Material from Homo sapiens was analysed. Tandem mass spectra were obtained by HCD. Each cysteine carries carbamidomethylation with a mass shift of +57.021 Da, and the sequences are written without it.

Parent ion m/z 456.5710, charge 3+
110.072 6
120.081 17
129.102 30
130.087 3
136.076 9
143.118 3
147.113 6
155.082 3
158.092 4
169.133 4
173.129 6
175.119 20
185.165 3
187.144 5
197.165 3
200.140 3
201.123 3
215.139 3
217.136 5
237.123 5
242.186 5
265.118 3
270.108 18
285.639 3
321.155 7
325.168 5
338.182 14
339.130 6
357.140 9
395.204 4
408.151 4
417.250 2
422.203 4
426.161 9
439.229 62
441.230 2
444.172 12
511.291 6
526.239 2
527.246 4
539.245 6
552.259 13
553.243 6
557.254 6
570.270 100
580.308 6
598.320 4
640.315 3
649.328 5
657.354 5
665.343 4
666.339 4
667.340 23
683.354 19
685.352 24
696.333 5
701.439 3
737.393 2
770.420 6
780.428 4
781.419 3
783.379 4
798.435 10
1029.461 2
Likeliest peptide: KLPGDSSLMTYR (very strong)
Molecular formula: C59H98N16O19S
Theoretical neutral mass: 1366.6915 Da
Precursor mass error: -0.2 ppm
Protein: DDB1- and CUL4-associated factor 11 (DCAF11, Q8TEB1)
Neutral mass: 1366.691 Da
Peak labels:
110.072 6 n/a
120.081 17 n/a
129.102 30 n/a
130.087 3 n/a
136.076 9 immonium Y
143.118 3 n/a
147.113 6 n/a
155.082 3 internal PG
158.092 4 y1-NH3+
169.133 4 n/a
173.129 6 internal SL-CO
175.119 20 y1+
185.165 3 n/a
187.144 5 n/a
197.165 3 n/a
200.140 3 n/a
201.123 3 internal SL
215.139 3 n/a
217.136 5 n/a
237.123 5 internal TY-CO
242.186 5 b2+
265.118 3 internal TY
270.108 18 internal PGD
285.639 3 y4++
321.155 7 y2-NH3+
325.168 5 n/a
338.182 14 y2+
339.130 6 n/a
357.140 9 internal PGDS
395.204 4 n/a
408.151 4 n/a
417.250 2 n/a
422.203 4 y3-NH3+
426.161 9 n/a
439.229 62 y3+
441.230 2 n/a
444.172 12 internal PGDSS
511.291 6 b5+
526.239 2 n/a
527.246 4 n/a
539.245 6 n/a
552.259 13 y4-H2O+
553.243 6 y4-NH3+
557.254 6 internal PGDSSL
570.270 100 y4+
580.308 6 b6-H2O+
598.320 4 b6+
640.315 3 n/a
649.328 5 n/a
657.354 5 a7+
665.343 4 y5-H2O+
666.339 4 n/a
667.340 23 b7-H2O+
683.354 19 y5+
685.352 24 b7+
696.333 5 n/a
701.439 3 n/a
737.393 2 n/a
770.420 6 n/a
780.428 4 b8-H2O+
781.419 3 n/a
783.379 4 n/a
798.435 10 b8+
1029.461 2 y9+